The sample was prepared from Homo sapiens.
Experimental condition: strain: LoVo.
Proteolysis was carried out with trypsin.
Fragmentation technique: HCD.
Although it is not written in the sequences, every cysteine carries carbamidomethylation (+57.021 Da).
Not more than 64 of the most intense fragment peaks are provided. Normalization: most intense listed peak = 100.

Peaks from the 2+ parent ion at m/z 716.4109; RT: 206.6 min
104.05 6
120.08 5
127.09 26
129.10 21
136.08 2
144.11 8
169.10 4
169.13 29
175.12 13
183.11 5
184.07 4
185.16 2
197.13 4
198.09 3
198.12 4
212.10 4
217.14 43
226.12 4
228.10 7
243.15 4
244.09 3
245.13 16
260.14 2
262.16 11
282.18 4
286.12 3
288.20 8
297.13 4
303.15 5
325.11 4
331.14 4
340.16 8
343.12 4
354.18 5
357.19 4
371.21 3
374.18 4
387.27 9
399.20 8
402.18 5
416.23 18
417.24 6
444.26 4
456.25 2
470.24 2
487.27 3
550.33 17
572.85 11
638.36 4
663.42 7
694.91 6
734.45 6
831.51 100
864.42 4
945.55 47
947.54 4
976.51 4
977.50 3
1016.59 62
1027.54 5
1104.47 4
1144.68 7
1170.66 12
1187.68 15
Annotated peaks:
104.05: imm M
129.10: a1
136.08: imm Y
169.10: internal PA
175.12: y1
212.10: internal NP
260.14: a2
282.18: internal PAL
288.20: y2
387.27: y3
399.20: b3-NH3
416.23: b3
470.24: b4-NH3
487.27: b4
550.33: y4
572.85: y10++
638.36: y11++
663.42: y5
734.45: y6
831.51: y7
945.55: y8
1016.59: y9
1027.54: b9-H2O
1144.68: y10
Top hit: [Carbamyl]-IMKANPALYVLR (confidence 99%)
Molecular formula: C65H110N18O16S | Monoisotopic mass: 1430.8068 Da | Mass error: +0.3 ppm | Cleavages seen: 11 of 11 | Protein match: Pre-mRNA-processing-splicing factor 8 (PRPF8, Q6P2Q9) | Species: Homo sapiens | Order not fixed by the main ion series: none